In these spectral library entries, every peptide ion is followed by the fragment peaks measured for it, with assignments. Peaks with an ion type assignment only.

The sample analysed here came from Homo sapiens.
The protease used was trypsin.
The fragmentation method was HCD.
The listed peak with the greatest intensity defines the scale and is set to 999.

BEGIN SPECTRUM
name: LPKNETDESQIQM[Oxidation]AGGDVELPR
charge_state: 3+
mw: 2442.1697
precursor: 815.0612
175.1195 = 105 "y_1"
183.1490 = 46 "a_2"
216.0972 = 92 "int. SQ"
217.0820 = 42 "int. TD"
226.1544 = 89 "int. PK"
242.1492 = 92 "int. QI"
255.1458 = 38 "y_2-NH3"
272.1714 = 403 "y_2"
276.1009 = 53 "int. QM[Oxidation]"
339.2394 = 48 "b_3"
385.2551 = 243 "y_3"
514.3001 = 165 "y_4"
530.7595 = 60 "y_10²⁺"
531.2598 = 62 "y_10²⁺ isotope"
562.7644 = 140 "b_10-H2O²⁺"
571.7705 = 215 "b_10²⁺"
582.3241 = 56 "b_5"
585.7831 = 201 "y_11-H2O²⁺"
594.7889 = 87 "y_11²⁺"
613.3666 = 286 "y_5"
619.8055 = 44 "b_11-NH3²⁺"
628.3186 = 76 "b_11²⁺"
683.3685 = 53 "b_6"
683.8274 = 47 "b_12-NH3²⁺"
692.3406 = 121 "b_12²⁺"
728.4000 = 110 "y_6"
757.3474 = 55 "b_13-NH3²⁺"
765.8614 = 80 "b_13²⁺"
785.4141 = 280 "y_7"
793.7360 = 116 "precursor-CH4SO³⁺"
798.3946 = 82 "b_7"
842.4361 = 999 "y_8"
913.4730 = 809 "y_9"
927.4389 = 103 "b_8"
996.5056 = 219 "y_10-CH4SO"
1014.4801 = 81 "b_9"
1060.5089 = 434 "y_10"
1142.5332 = 364 "b_10"
1171.5361 = 129 "y_11-NH3"
1188.5657 = 255 "y_11"
1255.6248 = 230 "b_11"
1383.6842 = 57 "b_12"
END SPECTRUM
P(correct): 0.99

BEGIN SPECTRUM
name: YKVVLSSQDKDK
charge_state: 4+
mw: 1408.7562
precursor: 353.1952
101.0707 = 194 "Imm-Q"
129.1017 = 931 "y_1-H2O"
130.0858 = 309 "y_1-NH3"
136.0752 = 999 "Imm-Y"
147.0752 = 315 "int. SS-CO"
147.1122 = 235 "y_1"
175.0701 = 207 "int. SS"
228.1700 = 75 "int. KV"
244.1283 = 233 "y_2-H2O"
262.1380 = 240 "y_2"
292.1655 = 356 "b_2"
308.1590 = 139 "y_5-H2O²⁺"
308.6484 = 84 "y_5-NH3²⁺"
327.2375 = 169 "int. KVV"
360.6783 = 342 "y_6²⁺"
373.2213 = 168 "b_3-H2O"
390.2338 = 188 "y_3"
391.2332 = 494 "b_3"
404.1942 = 756 "y_7²⁺"
490.3007 = 297 "b_4"
505.2627 = 454 "y_4"
616.2900 = 214 "y_5-NH3"
633.3173 = 252 "y_5"
720.3431 = 261 "y_6"
807.3793 = 342 "y_7"
END SPECTRUM
P(correct): 0.99

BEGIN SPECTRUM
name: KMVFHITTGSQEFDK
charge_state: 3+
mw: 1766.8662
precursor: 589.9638
110.0720 = 303 "Imm-H"
120.0815 = 189 "Imm-F"
129.1028 = 464 "y_1-H2O"
130.0870 = 151 "y_1-NH3"
147.1132 = 145 "y_1"
203.1215 = 36 "int. MV-CO"
223.1577 = 28 "int. HI-CO"
231.1170 = 49 "int. MV"
251.1517 = 36 "int. HI"
257.1407 = 35 "int. FH-CO"
258.1090 = 33 "int. QE"
262.1400 = 165 "y_2"
285.1355 = 153 "int. FH"
313.6607 = 171 "b_5-NH3²⁺"
322.1739 = 248 "b_5²⁺"
342.1859 = 36 "b_3-NH3"
378.7162 = 40 "b_6²⁺"
384.2040 = 163 "int. VFH"
398.2198 = 53 "int. FHI"
409.2107 = 221 "y_3"
420.2333 = 34 "b_7-H2O²⁺"
420.7325 = 55 "b_7-NH3²⁺"
429.2396 = 43 "b_7²⁺"
489.2551 = 37 "b_4-NH3"
506.2830 = 74 "b_4"
515.2474 = 135 "int. MVFH"
538.2498 = 49 "y_4"
584.2891 = 65 "precursor-NH3³⁺"
615.3416 = 78 "a_5"
626.3086 = 233 "b_5-NH3"
631.8062 = 201 "y_11²⁺"
643.3401 = 665 "b_5"
705.3384 = 48 "y_12²⁺"
753.3444 = 53 "y_6"
754.8714 = 57 "y_13²⁺"
756.4166 = 44 "b_6"
810.3666 = 333 "y_7"
820.3920 = 145 "y_14²⁺"
820.8964 = 213 "y_14²⁺ isotope"
911.4120 = 528 "y_8"
994.4534 = 51 "y_9-H2O"
1012.4627 = 999 "y_9"
1125.5380 = 243 "y_10"
END SPECTRUM
P(correct): 0.99

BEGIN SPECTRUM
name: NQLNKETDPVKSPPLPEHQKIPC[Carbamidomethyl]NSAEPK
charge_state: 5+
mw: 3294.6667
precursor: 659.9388
110.0710 = 165 "Imm-H"
129.1016 = 631 "y_1-H2O"
147.1123 = 109 "y_1"
226.0815 = 173 "b_2-NH3"
226.1537 = 180 "y_2-H2O"
243.1077 = 461 "b_2"
244.1642 = 999 "y_2"
356.1917 = 112 "b_3"
451.7016 = 295 "y_8²⁺"
470.2367 = 181 "b_4"
545.6000 = 397 "y_14³⁺"
636.3228 = 118 "y_11²⁺"
645.3163 = 143 "y_6"
647.9931 = 156 "y_17³⁺"
648.3311 = 293 "y_17³⁺ isotope"
656.5341 = 171 "precursor-NH3⁵⁺"
656.7367 = 242 "precursor-NH3⁵⁺ isotope"
656.9327 = 242 "precursor-NH3⁵⁺ 2nd isotope"
704.8498 = 188 "y_12²⁺"
719.7063 = 152 "y_19³⁺"
727.3690 = 136 "b_6"
769.3701 = 117 "y_13²⁺"
817.8962 = 401 "y_14²⁺"
818.3978 = 464 "y_14²⁺ isotope"
831.4412 = 215 "b_15²⁺"
902.3969 = 469 "y_8"
922.9595 = 116 "y_16²⁺"
943.4417 = 599 "b_8"
1139.5681 = 120 "b_10"
END SPECTRUM
P(correct): 0.99